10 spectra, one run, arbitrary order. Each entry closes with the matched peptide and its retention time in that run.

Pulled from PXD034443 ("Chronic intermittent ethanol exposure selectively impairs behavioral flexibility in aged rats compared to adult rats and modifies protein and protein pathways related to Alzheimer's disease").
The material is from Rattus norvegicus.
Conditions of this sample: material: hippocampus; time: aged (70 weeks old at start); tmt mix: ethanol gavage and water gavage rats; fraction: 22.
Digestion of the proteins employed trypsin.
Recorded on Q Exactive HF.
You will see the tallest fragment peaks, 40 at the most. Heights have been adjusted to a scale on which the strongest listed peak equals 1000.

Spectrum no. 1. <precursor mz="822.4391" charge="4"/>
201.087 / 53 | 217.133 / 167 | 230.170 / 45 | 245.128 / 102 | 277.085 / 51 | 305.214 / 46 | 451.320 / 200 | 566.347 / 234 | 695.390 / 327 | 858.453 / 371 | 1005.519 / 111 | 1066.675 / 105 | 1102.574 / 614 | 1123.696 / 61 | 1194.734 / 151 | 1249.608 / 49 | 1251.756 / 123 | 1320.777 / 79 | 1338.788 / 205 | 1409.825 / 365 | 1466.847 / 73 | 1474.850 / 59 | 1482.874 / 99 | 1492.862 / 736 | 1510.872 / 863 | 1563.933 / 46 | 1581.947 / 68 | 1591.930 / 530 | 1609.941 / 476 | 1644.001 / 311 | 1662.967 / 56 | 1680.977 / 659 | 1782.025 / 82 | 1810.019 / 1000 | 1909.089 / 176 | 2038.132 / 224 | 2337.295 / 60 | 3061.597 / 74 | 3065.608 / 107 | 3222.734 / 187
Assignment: [TMTpro]-SK[TMTpro]LEGAGSATVAEVEM[Oxidation]PFYEDK[TMTpro]
Confidence: 99%
Explained peaks: 201.09 [int(AE)] | 217.13 [int(PF-CO)] | 245.13 [int(PF)] | 277.09 [int(EM[Oxidation])] | 305.21 [cleaved tag] | 451.32 [y1] | 566.35 [y2] | 695.39 [y3] | 858.45 [y4] | 1005.52 [y5] | 1066.68 [b4] | 1102.57 [y6] | 1123.70 [b5] | 1194.73 [b6] | 1249.61 [y7] | 1251.76 [b7] | 1320.78 [b8-H2O] | 1338.79 [b8] | 1409.83 [b9] | 1482.87 [a10] | 1492.86 [b10-H2O] | 1510.87 [b10] | 1581.95 [a11] | 1591.93 [b11-H2O] | 1609.94 [b11] | 1662.97 [b12-H2O] | 1680.98 [b12] | 1782.03 [a13] | 1810.02 [b13] | 1909.09 [b14] | 2038.13 [b15]
Retention time: 72.7 min

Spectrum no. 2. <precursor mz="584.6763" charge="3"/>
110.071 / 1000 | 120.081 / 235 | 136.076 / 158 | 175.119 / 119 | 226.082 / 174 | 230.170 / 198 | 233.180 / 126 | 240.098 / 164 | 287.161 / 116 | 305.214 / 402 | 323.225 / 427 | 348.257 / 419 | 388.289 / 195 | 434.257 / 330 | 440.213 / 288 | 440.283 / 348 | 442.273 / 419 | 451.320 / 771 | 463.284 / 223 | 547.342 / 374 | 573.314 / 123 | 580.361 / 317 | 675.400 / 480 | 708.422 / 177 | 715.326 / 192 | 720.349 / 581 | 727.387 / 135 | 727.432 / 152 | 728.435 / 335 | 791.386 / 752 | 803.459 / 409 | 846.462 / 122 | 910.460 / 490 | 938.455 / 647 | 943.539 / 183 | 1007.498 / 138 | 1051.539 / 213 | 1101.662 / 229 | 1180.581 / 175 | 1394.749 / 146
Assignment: [TMTpro]-ELQQLQQEK[TMTpro]
Confidence: 99%
Explained peaks: 305.21 [cleaved tag] | 434.26 [b1] | 451.32 [y1] | 547.34 [b2] | 580.36 [y2] | 675.40 [b3] | 708.42 [y3] | 803.46 [b4]
Retention time: 51.6 min

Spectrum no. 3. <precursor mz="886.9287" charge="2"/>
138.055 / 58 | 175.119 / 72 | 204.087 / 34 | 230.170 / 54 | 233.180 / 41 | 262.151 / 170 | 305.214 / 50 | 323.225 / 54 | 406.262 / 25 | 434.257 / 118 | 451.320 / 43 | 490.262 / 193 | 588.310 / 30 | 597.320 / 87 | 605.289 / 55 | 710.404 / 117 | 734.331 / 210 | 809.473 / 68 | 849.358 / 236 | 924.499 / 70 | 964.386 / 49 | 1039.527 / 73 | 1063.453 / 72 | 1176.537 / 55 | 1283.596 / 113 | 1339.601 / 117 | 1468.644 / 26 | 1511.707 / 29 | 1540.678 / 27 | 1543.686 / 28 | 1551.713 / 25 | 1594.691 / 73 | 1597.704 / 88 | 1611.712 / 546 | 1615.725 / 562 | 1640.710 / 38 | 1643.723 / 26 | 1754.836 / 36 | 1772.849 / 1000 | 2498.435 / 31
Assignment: [TMTpro]-EYIVDDEDVESR
Confidence: 99%
Explained peaks: 175.12 [y1] | 262.15 [y2] | 305.21 [cleaved tag] | 406.26 [a1] | 434.26 [b1] | 490.26 [y4] | 597.32 [b2] | 605.29 [y5] | 710.40 [b3] | 734.33 [y6] | 809.47 [b4] | 849.36 [y7] | 924.50 [b5] | 964.39 [y8] | 1039.53 [b6] | 1063.45 [y9] | 1176.54 [y10] | 1283.60 [b8] | 1339.60 [y11] | 1511.71 [b10] | 1772.85 [precursor]
Retention time: 51.8 min

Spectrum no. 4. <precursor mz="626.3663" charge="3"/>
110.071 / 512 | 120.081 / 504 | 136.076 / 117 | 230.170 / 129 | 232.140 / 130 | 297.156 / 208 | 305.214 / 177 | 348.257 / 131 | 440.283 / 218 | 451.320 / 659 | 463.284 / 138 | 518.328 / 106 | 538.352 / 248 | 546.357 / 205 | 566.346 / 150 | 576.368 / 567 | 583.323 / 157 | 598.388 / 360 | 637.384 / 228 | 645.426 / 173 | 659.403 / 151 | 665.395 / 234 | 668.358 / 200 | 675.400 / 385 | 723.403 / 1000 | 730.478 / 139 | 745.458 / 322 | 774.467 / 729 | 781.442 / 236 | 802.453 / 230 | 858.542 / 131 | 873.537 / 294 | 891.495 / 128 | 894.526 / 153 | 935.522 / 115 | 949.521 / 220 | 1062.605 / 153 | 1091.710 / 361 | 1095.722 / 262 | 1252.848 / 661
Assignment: [TMTpro]-SALM[Oxidation]PAQLFFK[TMTpro]
Confidence: 99%
Explained peaks: 120.08 [F immonium] | 297.16 [int(PAQ)] | 305.21 [cleaved tag] | 451.32 [y1] | 463.28 [b2] | 576.37 [b3] | 598.39 [y2] | 659.40 [b4-CH4SO] | 723.40 [b4] | 745.46 [y3] | 802.45 [b5-H2O] | 858.54 [y4] | 891.50 [b6]
Retention time: 87.1 min

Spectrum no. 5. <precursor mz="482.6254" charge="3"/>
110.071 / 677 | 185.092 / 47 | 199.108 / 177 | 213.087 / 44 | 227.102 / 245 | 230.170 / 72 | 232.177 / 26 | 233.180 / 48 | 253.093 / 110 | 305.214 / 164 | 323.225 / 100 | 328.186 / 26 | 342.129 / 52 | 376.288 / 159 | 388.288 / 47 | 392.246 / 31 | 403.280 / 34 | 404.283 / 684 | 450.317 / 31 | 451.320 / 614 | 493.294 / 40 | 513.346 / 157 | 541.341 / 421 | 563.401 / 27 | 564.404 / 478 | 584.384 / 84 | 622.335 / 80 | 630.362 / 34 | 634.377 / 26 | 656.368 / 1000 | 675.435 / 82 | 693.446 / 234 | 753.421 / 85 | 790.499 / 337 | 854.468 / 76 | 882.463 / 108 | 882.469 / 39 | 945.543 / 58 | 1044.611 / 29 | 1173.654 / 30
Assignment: [TMTpro]-VHDPEIK[TMTpro]
Confidence: 99%
Explained peaks: 110.07 [H immonium] | 185.09 [int(DP-CO)] | 199.11 [int(PE-CO)] | 213.09 [int(DP)] | 227.10 [int(PE)] | 253.09 [int(HD)] | 305.21 [cleaved tag] | 342.13 [int(DPE)] | 376.29 [a1] | 404.28 [b1] | 451.32 [y1] | 513.35 [a2] | 541.34 [b2] | 564.40 [y2] | 656.37 [b3] | 675.44 [y3-H2O] | 693.45 [y3] | 753.42 [b4] | 790.50 [y4] | 854.47 [a5] | 882.46 [b5]
Retention time: 34.8 min

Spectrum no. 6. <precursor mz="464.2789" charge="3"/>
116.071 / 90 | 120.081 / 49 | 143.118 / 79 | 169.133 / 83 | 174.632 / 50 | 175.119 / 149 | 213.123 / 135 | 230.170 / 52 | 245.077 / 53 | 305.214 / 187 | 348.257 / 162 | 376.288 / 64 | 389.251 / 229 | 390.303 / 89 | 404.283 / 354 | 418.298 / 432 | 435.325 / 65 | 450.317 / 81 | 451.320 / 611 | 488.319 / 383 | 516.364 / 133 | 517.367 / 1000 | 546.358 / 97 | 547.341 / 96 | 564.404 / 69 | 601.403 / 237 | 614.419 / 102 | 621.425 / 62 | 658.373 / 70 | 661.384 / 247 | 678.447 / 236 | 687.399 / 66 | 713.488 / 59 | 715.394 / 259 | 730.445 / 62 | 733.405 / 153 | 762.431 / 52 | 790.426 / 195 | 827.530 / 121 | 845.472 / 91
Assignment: [TMTpro]-LQDELVTLR
Confidence: 99%
Explained peaks: 175.12 [y1] | 305.21 [cleaved tag] | 389.25 [y3] | 390.30 [a1] | 418.30 [b1] | 488.32 [y4] | 546.36 [b2] | 601.40 [y5] | 661.38 [b3] | 730.45 [y6] | 762.43 [a4] | 790.43 [b4] | 845.47 [y7]
Probably mixed in: [TMTpro]-VLPVGGIK[TMTpro], charge 3, m/z 464.31; its peaks: 451.32 [y1] | 517.37 [b2] | 564.40 [y2] | 614.42 [b3] | 621.43 [y3] | 678.45 [y4] | 713.49 [b4] | 827.53 [b6]
Retention time: 70.8 min

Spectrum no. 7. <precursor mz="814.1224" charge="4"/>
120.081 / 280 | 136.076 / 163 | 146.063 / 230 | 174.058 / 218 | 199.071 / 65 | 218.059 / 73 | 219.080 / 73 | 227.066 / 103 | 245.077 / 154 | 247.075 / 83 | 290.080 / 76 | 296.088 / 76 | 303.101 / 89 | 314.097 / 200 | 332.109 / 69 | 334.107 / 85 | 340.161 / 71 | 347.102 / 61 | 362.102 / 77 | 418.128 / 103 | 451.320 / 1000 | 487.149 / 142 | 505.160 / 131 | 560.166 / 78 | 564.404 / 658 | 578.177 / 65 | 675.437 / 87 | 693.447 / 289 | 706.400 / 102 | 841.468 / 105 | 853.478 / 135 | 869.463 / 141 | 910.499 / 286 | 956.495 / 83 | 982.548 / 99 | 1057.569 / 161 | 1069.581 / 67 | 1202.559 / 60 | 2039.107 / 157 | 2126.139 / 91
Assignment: [Acetyl]-MEDSMDMDMSPLRPQNYLFGC[Carbamidomethyl]ELK[TMTpro]
Confidence: 99%
Explained peaks: 120.08 [F immonium] | 136.08 [Y immonium] | 146.06 [a1] | 174.06 [b1] | 218.06 [int(GC[Carbamidomethyl])] | 219.08 [int(SM)] | 227.07 [int(ED-H2O)] | 245.08 [int(ED)] | 247.08 [int(MD)] | 290.08 [int(C[Carbamidomethyl]E)] | 303.10 [b2] | 314.10 [int(EDS-H2O)] | 332.11 [int(EDS)] | 334.11 [int(DSM)] | 340.16 [int(PQN)] | 347.10 [int(GC[Carbamidomethyl]E)] | 362.10 [int(DMD)] | 418.13 [b3] | 451.32 [y1] | 487.15 [b4-H2O] | 505.16 [b4] | 564.40 [y2] | 675.44 [y3-H2O] | 693.45 [y3] | 706.40 [int(PLRPQN)] | 853.48 [y4] | 910.50 [y5] | 1057.57 [y6] | 2039.11 [y14] | 2126.14 [y15]
Retention time: 99.0 min

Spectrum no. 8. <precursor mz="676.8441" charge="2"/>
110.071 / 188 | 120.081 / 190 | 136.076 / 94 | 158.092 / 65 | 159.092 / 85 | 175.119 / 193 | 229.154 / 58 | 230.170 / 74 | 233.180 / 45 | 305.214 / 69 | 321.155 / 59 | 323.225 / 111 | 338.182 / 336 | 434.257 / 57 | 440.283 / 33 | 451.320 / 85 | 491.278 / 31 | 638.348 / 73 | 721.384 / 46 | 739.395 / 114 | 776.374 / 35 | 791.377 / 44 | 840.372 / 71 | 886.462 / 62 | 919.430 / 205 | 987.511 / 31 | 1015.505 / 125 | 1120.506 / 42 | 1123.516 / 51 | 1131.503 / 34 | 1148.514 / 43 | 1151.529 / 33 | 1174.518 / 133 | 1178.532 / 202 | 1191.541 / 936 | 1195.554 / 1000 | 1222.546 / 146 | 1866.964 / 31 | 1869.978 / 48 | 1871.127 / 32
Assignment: [TMTpro]-EGFTFEYR
Confidence: 99%
Explained peaks: 120.08 [F immonium] | 136.08 [Y immonium] | 158.09 [y1-NH3] | 175.12 [y1] | 305.21 [cleaved tag] | 321.16 [y2-NH3] | 338.18 [y2] | 434.26 [b1] | 491.28 [b2] | 638.35 [b3] | 721.38 [b4-H2O] | 739.40 [b4] | 886.46 [b5] | 919.43 [y7] | 987.51 [a6] | 1015.51 [b6]
Retention time: 60.4 min

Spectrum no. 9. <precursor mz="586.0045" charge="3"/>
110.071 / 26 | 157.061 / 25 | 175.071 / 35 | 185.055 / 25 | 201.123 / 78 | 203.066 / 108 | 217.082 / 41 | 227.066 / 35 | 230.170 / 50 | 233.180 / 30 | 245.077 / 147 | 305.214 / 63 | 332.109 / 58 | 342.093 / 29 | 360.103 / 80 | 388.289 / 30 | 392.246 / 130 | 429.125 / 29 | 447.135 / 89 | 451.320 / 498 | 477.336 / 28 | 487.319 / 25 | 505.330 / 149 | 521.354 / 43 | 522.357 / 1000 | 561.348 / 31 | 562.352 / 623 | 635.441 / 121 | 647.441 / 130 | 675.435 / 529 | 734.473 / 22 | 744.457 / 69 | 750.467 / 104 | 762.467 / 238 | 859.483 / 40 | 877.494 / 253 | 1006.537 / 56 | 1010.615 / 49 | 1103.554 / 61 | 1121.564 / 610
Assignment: [TMTpro]-SLGLSDEDIAK[TMTpro]
Confidence: 99%
Explained peaks: 175.07 [int(SD-CO)] | 185.06 [int(SD-H2O)] | 201.12 [int(LS)] | 203.07 [int(SD)] | 217.08 [int(DE-CO)] | 227.07 [int(DE-H2O)] | 245.08 [int(DE)] | 305.21 [cleaved tag] | 332.11 [int(SDE)] | 342.09 [int(DED-H2O)] | 360.10 [int(DED)] | 392.25 [b1] | 447.14 [int(SDED)] | 451.32 [y1] | 477.34 [a2] | 487.32 [b2-H2O] | 505.33 [b2] | 522.36 [y2] | 562.35 [b3] | 635.44 [y3] | 647.44 [a4] | 675.44 [b4] | 734.47 [a5] | 744.46 [b5-H2O] | 750.47 [y4] | 762.47 [b5] | 859.48 [b6-H2O] | 877.49 [b6] | 1006.54 [b7] | 1103.55 [b8-H2O] | 1121.56 [b8]
Retention time: 64.8 min

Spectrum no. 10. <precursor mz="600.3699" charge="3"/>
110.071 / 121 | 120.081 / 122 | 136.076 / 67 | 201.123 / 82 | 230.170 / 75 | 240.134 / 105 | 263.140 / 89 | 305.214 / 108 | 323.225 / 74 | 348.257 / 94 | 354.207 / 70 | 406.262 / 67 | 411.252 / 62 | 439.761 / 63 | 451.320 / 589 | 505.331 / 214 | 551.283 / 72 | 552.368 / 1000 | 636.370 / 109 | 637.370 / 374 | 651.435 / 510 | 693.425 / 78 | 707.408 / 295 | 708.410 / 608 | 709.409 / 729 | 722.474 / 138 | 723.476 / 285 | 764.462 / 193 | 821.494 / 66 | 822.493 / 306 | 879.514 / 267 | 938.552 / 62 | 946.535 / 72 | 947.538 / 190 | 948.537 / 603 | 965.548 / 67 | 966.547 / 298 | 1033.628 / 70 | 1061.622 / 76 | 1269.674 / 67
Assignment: [TMTpro]-TVMALGSLAVTK[TMTpro]
Confidence: 99%
Explained peaks: 305.21 [cleaved tag] | 406.26 [b1] | 451.32 [y1] | 505.33 [b2] | 552.37 [y2] | 636.37 [b3] | 651.44 [y3] | 707.41 [b4] | 722.47 [y4] | 946.54 [b7-H2O]
Retention time: 82.0 min